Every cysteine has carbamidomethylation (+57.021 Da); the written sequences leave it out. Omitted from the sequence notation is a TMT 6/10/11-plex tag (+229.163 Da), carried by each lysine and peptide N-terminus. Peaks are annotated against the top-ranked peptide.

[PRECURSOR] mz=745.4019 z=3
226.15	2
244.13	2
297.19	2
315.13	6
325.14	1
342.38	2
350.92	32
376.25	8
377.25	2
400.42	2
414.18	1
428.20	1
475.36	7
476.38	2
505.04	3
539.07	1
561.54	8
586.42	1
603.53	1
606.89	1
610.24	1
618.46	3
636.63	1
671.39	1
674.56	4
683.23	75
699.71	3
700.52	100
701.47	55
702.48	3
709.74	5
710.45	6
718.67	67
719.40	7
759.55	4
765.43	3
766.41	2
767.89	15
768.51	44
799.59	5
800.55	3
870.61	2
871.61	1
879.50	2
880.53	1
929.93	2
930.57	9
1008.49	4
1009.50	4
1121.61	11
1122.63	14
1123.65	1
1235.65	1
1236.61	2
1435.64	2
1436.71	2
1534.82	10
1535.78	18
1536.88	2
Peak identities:
700.52 → y4+
683.23 → b9++
718.67 → b10++
701.47 → y4+ M+1
350.92 → y4++
767.89 → b11++
1121.61 → b7+
1534.82 → b11+
376.25 → y1+
561.54 → b7++
475.36 → y2+
799.59 → y5+
1008.49 → b6+
618.46 → b8++
800.55 → y5+ M+1
765.43 → b4+
870.61 → y6+
476.38 → y2+ M+1
879.50 → b5+
766.41 → b4+ M+1
377.25 → y1+ M+1
871.61 → y6+ M+1
1235.65 → b8+
Sequence: DFCLNEINEAVPQVK (0.99)
Formula: C93[13C]8H162N22[15N]2O30S
Mass error: +0.9 ppm
Intensity explained: 72%
Bonds covered: 10 of 14
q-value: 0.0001
Species: Homo sapiens
Measured neutral mass: 2233.184 Da

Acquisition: The specimen is from Homo sapiens. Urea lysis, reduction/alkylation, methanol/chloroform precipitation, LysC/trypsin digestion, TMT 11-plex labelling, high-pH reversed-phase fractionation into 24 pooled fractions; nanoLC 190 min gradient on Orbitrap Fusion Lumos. Conditions of this sample: run type: fraction series; strain: Jurkat; material: cells; health: T-cell acute lymphoblastic leukemia cell line; time: 4 hours; tmt channels: vehicle (DMSO) x3, ALV1 1 µM, ALV2 1 µM; fraction: 8. The digestion used trypsin. Run on Orbitrap Fusion Lumos, fragmented with CID. Low-resolution MS/MS; allow 0.5 m/z on fragment masses.